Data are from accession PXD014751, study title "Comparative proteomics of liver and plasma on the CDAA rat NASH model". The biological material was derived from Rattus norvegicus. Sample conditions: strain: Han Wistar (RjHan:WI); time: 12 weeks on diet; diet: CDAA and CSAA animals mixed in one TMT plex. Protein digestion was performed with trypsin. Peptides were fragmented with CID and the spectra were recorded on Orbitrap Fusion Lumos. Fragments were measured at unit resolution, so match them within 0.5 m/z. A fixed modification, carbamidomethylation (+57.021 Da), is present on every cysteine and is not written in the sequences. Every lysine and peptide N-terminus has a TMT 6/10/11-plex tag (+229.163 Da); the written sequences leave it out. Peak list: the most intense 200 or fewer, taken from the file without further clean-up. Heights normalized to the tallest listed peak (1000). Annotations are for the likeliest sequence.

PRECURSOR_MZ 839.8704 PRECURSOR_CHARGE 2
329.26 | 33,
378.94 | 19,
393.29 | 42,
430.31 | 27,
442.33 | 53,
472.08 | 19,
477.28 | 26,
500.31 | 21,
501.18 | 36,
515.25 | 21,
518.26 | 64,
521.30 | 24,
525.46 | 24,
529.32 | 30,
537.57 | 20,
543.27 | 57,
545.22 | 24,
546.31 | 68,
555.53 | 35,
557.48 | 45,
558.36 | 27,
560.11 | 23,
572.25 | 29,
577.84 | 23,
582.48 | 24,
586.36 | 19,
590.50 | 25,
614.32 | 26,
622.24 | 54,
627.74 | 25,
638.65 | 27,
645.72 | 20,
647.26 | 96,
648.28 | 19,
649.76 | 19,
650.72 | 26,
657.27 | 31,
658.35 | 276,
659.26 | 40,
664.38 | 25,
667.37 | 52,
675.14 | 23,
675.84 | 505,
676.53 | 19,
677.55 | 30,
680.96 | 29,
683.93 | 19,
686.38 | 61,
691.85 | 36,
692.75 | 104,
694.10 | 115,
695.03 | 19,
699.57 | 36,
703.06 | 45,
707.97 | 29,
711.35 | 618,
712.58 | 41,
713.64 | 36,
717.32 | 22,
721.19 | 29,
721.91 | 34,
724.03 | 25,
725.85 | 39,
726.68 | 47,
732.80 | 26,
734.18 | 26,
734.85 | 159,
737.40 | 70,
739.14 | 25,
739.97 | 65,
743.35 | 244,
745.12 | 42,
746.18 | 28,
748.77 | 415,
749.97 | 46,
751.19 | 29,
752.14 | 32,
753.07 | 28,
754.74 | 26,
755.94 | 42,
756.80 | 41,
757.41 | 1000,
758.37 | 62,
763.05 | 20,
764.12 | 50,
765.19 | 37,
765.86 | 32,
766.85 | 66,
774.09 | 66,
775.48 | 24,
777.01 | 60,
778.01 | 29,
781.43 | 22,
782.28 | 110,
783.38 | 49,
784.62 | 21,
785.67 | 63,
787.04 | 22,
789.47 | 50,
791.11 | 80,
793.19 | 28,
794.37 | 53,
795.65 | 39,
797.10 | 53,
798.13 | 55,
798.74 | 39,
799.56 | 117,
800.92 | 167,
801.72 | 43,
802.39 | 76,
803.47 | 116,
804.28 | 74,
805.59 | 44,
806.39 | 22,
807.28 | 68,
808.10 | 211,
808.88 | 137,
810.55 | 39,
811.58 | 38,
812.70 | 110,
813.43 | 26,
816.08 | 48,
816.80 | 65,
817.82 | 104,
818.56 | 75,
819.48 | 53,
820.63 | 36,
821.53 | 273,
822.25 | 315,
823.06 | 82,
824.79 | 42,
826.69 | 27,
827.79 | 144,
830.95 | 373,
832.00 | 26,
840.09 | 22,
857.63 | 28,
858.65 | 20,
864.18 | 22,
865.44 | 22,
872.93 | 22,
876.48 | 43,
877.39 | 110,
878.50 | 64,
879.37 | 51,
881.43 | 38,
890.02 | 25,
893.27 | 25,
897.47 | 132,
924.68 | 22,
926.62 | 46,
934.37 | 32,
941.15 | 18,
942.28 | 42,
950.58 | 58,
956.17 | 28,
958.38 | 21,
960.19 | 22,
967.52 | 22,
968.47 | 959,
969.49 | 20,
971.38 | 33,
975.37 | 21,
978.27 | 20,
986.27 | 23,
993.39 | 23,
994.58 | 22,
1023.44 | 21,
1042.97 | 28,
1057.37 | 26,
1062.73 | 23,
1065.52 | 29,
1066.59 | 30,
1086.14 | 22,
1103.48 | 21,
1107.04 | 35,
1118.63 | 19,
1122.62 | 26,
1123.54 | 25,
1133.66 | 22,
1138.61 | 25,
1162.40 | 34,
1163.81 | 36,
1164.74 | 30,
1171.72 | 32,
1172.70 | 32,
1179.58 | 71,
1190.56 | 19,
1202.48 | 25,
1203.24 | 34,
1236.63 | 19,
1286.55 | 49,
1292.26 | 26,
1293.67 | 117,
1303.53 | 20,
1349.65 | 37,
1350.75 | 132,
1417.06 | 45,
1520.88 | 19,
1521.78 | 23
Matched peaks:
329.26 → y2 +YF
500.31 → y4 +NG
614.32 → y5 +N
711.35 → y6 +P
782.28 → y7 +A
1286.55 → y11
393.29 → b1 +Y
521.30 → b2 +Q
737.40 → b4 +TD
897.47 → b5 +C
968.47 → b6 +A
1065.52 → b7 +P
1179.58 → b8 +N
1293.67 → b9 +N
1350.75 → b10 +G
830.95 → prec-H2O 2+
783.38 → y7 isotope
969.49 → b6 isotope
What it could be:
1. YQTDCAPNNGYF, very strong, 99%
Share of listed intensity explained: 22% | Bond coverage: 9 of 11 | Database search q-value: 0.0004 | From protein: Nodal modulator 1 (Nomo1, D3ZSA9) | Protein's organism: Rattus norvegicus | Observed mass: 1677.726 Da | Peptide ends: one end was not made by the enzyme | Residues the ladder does not order: T3-D4, Y11-F12